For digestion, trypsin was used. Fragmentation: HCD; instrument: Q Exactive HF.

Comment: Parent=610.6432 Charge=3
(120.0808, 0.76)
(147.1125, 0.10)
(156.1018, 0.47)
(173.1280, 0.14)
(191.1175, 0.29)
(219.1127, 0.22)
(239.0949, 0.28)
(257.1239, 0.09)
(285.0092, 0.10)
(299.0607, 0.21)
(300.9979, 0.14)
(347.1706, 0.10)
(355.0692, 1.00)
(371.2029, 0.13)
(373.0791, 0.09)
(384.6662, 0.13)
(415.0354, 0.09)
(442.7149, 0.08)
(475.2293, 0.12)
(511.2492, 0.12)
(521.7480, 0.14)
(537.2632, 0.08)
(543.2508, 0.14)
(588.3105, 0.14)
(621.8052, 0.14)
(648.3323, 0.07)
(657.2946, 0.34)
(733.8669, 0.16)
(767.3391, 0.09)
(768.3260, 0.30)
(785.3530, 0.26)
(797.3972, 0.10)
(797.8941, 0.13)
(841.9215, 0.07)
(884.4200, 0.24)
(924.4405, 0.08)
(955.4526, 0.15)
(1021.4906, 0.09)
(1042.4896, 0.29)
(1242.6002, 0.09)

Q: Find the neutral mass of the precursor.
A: The expression (m/z − 1.00728) × 3 evaluates to 1828.908 Da.

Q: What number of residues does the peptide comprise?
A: Number of residues: 16.

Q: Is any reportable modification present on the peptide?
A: Yes, record lactylation on K6.

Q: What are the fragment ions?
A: 147.11 -> y1, 371.20 -> y3, 543.25 -> y5, 657.29 -> y6, 785.35 -> y7, 884.42 -> y8, 442.71 -> y8^2, 955.45 -> y9, 1042.49 -> y10, 521.75 -> y10^2, 1242.60 -> y11, 621.81 -> y11^2, 841.92 -> y15^2, 219.11 -> b2, 347.17 -> b3, 475.23 -> b4, 588.31 -> b5, 767.34 -> y7-18, 768.33 -> y7-17, 384.67 -> y7-17^2, 733.87 -> y13-17^2, 797.40 -> y14-18^2, 797.89 -> y14-17^2, 191.12 -> a2, 257.12 -> internal QQ, 120.08 -> immonium F

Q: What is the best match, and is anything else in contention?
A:
  FAQQLK[Lactyl]SAVQNGDSHK | fairly high, 90%

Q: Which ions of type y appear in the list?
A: y1, y3, y5, y6, y7, y8, y9, y10, y11 and y15.